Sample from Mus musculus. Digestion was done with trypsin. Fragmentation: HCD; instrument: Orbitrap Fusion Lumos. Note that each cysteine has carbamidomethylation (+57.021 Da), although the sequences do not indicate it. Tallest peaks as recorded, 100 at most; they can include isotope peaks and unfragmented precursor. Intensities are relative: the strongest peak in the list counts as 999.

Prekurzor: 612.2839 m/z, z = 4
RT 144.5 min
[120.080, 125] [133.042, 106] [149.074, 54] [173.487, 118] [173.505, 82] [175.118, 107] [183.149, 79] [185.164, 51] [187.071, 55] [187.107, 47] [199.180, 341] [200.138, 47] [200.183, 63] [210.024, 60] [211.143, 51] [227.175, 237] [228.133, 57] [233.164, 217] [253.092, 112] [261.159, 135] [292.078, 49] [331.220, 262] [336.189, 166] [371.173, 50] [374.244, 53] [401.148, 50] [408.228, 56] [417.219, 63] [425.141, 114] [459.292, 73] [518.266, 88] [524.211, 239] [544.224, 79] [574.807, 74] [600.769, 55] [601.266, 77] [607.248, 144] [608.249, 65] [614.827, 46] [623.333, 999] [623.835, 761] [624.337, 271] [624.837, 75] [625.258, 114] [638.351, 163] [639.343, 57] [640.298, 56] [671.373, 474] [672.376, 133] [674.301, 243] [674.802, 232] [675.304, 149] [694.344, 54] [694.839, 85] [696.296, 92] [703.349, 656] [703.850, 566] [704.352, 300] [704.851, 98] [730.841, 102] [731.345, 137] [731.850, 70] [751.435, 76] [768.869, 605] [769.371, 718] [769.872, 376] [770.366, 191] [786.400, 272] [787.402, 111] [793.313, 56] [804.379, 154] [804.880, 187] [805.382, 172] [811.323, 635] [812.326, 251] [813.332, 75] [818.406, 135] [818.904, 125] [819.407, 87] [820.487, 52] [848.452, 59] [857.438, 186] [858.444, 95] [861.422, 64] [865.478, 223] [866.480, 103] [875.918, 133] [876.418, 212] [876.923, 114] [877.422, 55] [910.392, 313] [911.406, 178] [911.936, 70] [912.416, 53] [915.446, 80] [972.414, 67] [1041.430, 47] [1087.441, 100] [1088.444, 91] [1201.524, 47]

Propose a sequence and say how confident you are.
DHGDVTADVMCPILEFEADRR, 99%

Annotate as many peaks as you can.
- y1 +R, 175.118
- y2 +R, 331.220
- y8^2+, 518.266
- y9^2+ +I, 574.807
- y10^2+ +P, 623.333
- y11^2+ +C, 703.349
- y12^2+ +M, 768.869
- y13^2+ +V, 818.406
- y14^2+ +D, 875.918
- b2 +DH, 253.092
- b4 +GD, 425.141
- b5 +V, 524.211
- b6 +T, 625.258
- b7 +A, 696.296
- b8 +D, 811.323
- b9 +V, 910.392
- b10 +M, 1041.430
- y10-NH3^2+, 614.827
- y11-H2O^2+, 694.344
- y11-NH3^2+, 694.839
- b6-H2O, 607.248
- b8-H2O, 793.313
- PI-CO internal, 183.149
- AD internal, 187.071
- PI internal, 211.143
- MC internal, 292.078
- CPI internal, 371.173
- imm. F, 120.080
- imm. C(cam), 133.042
- b6-H2O iso1, 608.249
- y10^2+ iso1, 623.835
- y10^2+ iso2, 624.337
- y10^2+ iso3, 624.837
- y11^2+ iso1, 703.850
- y11^2+ iso2, 704.352
- y11^2+ iso3, 704.851
- y12^2+ iso1, 769.371
- y12^2+ iso2, 769.872
- y12^2+ iso3, 770.366
- b8 iso1, 812.326
- b8 iso2, 813.332
- y13^2+ iso1, 818.904
- y13^2+ iso2, 819.407
- y14^2+ iso1, 876.418
- y14^2+ iso2, 876.923
- y14^2+ iso3, 877.422
Further peaks fit a co-eluting peptide: LLGPDAAINLADPDGALAK [z=3] - b2 227.175, y5 459.292, b7 638.351, y7 671.373, b8 751.435, y8 786.400, y9 857.438, b9 865.478